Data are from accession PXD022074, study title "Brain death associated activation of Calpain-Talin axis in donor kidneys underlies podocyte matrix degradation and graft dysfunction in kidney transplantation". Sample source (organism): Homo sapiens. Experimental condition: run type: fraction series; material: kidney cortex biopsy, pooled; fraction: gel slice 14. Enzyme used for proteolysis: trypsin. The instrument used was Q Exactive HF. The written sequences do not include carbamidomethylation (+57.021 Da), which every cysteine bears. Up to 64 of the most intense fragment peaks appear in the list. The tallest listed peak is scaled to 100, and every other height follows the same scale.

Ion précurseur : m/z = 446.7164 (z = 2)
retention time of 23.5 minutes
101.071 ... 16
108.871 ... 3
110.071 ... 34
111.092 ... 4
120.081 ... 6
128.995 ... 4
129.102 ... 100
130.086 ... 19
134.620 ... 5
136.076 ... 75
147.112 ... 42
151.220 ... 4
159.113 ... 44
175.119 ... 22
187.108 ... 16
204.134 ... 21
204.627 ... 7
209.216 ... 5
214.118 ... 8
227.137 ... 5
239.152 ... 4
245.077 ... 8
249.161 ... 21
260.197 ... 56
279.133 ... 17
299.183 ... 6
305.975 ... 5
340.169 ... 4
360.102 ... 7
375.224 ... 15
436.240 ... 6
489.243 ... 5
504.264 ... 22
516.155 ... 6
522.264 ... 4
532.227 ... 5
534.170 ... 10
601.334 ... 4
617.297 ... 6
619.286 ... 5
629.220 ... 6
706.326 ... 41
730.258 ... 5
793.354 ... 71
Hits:
- VSSDEDLK, secure, 99%
Monoisotopic mass: 891.4185 Da; Error: -0.3 ppm; Share of listed intensity explained: 58%; Bonds covered: 7 of 7; Protein match: Sorting nexin-5 (SNX5, Q9Y5X3); Position in protein: 283-290; Residues the ladder does not order: none
Marked peaks: 147.11: y1 +K, 260.20: y2 +L, 375.22: y3 +D, 504.26: y4 +E, 619.29: y5 +D, 706.33: y6 +S, 793.35: y7 +S, 187.11: b2 +VS, 129.10: y1-H2O, 130.09: y1-NH3, 159.11: a2, 245.08: int DE, 360.10: int DED